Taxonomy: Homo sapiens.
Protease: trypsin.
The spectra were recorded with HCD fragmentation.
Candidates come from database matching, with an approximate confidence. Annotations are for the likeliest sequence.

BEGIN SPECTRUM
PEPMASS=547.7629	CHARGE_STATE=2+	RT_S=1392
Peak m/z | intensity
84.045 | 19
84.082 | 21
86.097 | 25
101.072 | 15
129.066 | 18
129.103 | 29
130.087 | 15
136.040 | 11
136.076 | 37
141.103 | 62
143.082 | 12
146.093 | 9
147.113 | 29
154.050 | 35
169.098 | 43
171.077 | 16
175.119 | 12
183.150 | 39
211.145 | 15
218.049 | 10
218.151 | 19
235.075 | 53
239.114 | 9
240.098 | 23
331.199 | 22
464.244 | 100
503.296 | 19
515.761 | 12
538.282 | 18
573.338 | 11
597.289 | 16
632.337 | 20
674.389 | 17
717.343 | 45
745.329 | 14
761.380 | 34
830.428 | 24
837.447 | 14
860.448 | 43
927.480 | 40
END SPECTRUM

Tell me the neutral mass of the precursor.
Computed: 1093.511 Da. Method: (m/z − 1.00728) × 2.

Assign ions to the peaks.
mz,ion
175.119,y1
503.296,y5
632.337,y6
761.380,y7
860.448,y8
235.075,b2
171.077,b2-CH4SO
515.761,prec-CH4SO 2+
84.045,immonium E-H2O
86.097,immonium L/I

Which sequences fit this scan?
SM(ox)VEEGTGLR
How sure: confident, 99%

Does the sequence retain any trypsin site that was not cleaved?
The peptide contains none.